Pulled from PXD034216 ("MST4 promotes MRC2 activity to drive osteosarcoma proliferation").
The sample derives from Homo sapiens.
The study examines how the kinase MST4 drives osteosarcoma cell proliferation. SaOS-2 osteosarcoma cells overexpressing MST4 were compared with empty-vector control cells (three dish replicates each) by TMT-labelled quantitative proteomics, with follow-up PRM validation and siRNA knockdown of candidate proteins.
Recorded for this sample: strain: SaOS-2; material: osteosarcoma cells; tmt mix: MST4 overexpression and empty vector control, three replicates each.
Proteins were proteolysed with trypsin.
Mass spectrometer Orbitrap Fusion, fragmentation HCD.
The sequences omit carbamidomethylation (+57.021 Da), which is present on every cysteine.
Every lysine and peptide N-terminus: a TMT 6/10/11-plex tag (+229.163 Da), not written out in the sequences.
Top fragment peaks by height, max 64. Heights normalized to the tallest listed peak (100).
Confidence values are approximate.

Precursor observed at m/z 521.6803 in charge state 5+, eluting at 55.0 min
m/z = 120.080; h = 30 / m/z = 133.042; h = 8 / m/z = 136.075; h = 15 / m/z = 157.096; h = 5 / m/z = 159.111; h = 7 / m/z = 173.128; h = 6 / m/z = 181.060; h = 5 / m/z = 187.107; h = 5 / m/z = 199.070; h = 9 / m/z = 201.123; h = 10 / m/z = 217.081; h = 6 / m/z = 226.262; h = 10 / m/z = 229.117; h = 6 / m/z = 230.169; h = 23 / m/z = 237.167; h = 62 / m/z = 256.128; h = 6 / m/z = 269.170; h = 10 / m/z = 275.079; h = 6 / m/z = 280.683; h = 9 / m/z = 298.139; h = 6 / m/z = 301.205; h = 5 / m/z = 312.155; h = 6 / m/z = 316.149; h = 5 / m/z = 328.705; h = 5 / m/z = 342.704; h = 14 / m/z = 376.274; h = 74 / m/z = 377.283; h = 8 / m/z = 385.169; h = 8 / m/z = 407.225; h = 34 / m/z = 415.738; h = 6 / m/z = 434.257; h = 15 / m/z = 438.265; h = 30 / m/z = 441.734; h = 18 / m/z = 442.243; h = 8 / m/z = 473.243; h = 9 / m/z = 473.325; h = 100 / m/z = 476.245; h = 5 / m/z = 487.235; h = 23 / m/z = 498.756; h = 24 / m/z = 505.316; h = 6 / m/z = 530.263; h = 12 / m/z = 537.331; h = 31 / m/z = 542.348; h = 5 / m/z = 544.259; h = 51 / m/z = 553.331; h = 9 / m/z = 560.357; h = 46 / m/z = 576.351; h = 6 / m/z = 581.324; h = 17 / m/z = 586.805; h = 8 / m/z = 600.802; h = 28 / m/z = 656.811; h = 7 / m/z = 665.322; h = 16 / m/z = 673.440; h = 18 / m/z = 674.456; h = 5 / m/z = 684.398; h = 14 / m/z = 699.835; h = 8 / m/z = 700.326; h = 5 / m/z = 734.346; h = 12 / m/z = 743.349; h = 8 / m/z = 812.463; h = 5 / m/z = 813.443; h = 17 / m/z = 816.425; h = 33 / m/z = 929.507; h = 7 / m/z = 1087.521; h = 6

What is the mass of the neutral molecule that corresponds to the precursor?
2603.365 Da, calculated as (m/z − 1.00728) × 5.

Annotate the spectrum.
376.274 y1 +K; 473.325 y2 +P; 237.167 y2++; 560.357 y3 +S; 280.683 y3++; 673.440 y4 +I; 301.205 b1 +A; 438.265 b2 +H; 537.331 b3 +V; 269.170 b3++; 684.398 b4 +F; 342.704 b4++; 813.443 b5 +E; 407.225 b5++; 487.235 b6++ +C; 1087.521 b7 +N; 544.259 b7++; 600.802 b8++ +L; 665.322 b9++ +E; 542.348 y3-H2O; 656.811 b9-NH3++; 699.835 b10-H2O++; 700.326 b10-NH3++; 743.349 b11-H2O++; 159.111 int SV-CO; 173.128 int SI-CO; 187.107 int SV; 199.070 int ES-H2O; 201.123 int SI; 217.081 int ES; 229.117 int VE; 275.079 int CN; 298.139 int SVE-H2O; 316.149 int SVE; 120.080 Imm-F; 133.042 Imm-C(cam); 230.169 tag ion

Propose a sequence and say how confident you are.
AHVFECNLESSVESIISPK (confidence 99%)

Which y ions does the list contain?
y1, y2, y3 and y4.